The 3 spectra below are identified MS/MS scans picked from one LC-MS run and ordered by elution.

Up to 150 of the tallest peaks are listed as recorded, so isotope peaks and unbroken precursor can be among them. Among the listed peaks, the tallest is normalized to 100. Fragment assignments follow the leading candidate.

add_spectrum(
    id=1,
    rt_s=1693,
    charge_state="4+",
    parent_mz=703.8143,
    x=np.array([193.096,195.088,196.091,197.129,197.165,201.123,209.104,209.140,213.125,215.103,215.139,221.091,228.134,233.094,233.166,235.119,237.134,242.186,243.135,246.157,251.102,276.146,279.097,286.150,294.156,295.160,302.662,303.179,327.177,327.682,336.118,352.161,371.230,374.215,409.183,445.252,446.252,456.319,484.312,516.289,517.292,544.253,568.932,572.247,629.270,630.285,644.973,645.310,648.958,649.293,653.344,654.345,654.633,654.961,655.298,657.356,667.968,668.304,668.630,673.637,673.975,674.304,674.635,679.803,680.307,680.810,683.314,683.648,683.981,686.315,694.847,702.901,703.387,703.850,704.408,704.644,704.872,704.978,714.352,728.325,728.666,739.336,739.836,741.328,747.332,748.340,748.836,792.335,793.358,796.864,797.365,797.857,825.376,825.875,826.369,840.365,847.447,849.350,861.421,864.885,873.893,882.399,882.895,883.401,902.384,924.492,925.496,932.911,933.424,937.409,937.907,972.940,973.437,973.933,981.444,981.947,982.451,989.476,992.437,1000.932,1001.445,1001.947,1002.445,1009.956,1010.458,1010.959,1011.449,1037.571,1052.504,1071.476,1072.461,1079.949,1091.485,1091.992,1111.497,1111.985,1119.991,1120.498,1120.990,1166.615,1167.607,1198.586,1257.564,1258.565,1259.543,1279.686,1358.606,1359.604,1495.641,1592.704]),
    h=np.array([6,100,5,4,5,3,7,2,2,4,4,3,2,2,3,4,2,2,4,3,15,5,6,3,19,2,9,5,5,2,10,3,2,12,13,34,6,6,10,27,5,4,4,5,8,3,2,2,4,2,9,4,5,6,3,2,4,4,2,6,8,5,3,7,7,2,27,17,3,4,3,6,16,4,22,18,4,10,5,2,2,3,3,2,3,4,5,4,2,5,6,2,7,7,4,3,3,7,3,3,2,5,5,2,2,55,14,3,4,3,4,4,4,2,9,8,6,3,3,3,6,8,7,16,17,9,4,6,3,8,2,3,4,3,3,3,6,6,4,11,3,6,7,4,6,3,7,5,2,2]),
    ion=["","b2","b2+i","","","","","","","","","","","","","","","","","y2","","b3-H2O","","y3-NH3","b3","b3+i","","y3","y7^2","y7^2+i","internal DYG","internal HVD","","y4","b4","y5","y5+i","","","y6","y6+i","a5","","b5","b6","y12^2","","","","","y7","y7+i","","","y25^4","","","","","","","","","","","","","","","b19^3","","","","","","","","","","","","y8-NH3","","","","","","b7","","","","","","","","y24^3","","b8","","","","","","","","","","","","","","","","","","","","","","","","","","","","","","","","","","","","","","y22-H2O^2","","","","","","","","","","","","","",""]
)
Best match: GHVDYGYGPTNGPHTWCLTCHAAAGAR - 99%
Mods: none
Chemical formula: C122H174N38O36S2
Calculated monoisotopic mass: 2811.2394 Da
Error: -4.0 ppm
Explained intensity: 31%
Measured neutral mass: 2811.228 Da

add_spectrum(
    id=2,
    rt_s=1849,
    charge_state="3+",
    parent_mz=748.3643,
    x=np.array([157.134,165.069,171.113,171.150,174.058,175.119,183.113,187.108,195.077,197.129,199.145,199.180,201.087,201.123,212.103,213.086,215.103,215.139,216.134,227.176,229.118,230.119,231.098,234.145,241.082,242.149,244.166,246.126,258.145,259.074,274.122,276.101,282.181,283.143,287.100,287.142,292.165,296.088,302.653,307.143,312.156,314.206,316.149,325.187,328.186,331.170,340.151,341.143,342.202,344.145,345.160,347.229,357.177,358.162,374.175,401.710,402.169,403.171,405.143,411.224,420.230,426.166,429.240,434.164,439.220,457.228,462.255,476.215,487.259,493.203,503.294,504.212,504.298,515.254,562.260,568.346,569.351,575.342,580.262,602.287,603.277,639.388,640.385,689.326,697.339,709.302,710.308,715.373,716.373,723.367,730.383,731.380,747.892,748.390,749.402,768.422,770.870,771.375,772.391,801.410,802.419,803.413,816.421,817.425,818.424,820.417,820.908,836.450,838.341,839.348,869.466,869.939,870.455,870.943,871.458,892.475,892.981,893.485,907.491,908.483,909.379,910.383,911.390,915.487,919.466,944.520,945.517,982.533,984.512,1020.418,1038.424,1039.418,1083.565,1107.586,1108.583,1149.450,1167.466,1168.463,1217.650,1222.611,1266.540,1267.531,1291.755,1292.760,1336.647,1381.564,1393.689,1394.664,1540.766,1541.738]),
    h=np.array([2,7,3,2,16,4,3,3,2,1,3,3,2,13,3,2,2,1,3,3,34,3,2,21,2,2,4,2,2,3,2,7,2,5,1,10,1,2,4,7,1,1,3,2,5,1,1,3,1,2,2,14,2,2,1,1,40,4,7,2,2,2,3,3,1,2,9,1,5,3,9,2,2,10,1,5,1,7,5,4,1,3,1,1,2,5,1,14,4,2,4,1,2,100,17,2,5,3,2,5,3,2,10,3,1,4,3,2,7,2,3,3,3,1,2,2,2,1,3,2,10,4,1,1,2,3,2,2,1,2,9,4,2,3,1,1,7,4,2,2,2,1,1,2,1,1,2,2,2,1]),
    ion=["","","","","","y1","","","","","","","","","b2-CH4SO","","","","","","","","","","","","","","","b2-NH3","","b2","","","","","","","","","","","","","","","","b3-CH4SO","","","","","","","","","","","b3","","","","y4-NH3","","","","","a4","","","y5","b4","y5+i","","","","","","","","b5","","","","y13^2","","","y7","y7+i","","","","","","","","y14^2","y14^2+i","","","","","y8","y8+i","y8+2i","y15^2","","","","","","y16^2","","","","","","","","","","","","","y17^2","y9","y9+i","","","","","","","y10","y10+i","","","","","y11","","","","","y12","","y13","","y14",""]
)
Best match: M[Oxidation]QEVVVFGNDYKTPDGTGIR picked at isotope +1 - 99%
Mods: oxidation on M1
Chemical formula: C97H152N26O33S
Calculated monoisotopic mass: 2241.0736 Da
Explained intensity: 16%
Measured neutral mass: 2242.071 Da (M+1 peak)

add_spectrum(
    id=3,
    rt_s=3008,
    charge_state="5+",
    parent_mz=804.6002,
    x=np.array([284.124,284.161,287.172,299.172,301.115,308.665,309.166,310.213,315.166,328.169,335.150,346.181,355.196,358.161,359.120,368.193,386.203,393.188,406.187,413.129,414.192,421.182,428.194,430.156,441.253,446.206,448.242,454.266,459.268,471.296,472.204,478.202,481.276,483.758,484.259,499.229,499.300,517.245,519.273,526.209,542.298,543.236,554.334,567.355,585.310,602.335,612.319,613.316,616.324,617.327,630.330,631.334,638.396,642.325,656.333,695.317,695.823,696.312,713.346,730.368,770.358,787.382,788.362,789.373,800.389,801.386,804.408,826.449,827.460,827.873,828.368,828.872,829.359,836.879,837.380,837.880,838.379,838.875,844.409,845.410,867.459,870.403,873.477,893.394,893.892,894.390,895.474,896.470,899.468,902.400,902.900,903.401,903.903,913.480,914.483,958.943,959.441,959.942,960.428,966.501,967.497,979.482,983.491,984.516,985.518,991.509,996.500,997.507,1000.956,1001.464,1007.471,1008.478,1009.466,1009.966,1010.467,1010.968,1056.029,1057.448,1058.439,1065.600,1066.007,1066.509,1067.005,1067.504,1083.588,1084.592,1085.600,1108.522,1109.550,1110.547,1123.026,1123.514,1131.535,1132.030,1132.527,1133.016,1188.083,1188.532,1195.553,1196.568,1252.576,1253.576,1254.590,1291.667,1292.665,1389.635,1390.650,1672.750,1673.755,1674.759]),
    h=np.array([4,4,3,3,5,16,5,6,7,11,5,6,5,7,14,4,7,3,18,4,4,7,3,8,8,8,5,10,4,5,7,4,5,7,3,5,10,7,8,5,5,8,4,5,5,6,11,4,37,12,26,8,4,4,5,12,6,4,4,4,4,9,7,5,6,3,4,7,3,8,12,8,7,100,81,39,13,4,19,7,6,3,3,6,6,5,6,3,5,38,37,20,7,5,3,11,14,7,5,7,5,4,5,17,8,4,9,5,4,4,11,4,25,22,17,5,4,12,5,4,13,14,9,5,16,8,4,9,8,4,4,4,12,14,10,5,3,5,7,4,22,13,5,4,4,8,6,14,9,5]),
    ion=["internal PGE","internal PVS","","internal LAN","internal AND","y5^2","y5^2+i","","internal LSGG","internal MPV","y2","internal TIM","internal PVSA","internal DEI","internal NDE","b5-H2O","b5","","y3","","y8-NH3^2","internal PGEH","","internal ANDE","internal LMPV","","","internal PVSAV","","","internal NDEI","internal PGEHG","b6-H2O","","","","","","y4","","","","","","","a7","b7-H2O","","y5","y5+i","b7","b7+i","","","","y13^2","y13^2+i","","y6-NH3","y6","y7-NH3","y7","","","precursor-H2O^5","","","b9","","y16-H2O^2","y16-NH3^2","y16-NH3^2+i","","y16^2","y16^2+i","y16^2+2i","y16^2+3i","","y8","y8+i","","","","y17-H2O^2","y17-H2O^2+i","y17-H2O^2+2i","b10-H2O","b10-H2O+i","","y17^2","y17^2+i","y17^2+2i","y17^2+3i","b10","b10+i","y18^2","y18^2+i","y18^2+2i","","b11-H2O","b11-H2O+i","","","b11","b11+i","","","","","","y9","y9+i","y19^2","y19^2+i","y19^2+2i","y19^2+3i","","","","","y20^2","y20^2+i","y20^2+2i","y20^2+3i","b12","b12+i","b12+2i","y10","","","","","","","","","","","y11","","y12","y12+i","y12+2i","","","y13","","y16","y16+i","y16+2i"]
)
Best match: ALSGGLMPVSAVLANDEIM[Oxidation]LTIMPGEHGSTYGGNPLAC[Carbamidomethyl]R picked at isotope +3 - 95%
Mods: oxidation on M19 and carbamidomethylation on C38
Chemical formula: C171H279N47O56S4
Calculated monoisotopic mass: 4014.9312 Da
Explained intensity: 77%
Measured neutral mass: 4017.965 Da (M+3 peak)

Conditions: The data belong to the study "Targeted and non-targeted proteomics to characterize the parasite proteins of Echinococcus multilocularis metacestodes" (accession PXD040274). Species: Echinococcus multilocularis. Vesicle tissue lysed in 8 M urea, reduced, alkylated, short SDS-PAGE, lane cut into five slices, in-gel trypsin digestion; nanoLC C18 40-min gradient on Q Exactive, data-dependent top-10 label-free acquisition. Experimental condition: material: metacestode vesicle tissue; method: nanoLC C18, Q Exactive, data-dependent label-free. The digestion used trypsin. How were the ions fragmented? By HCD.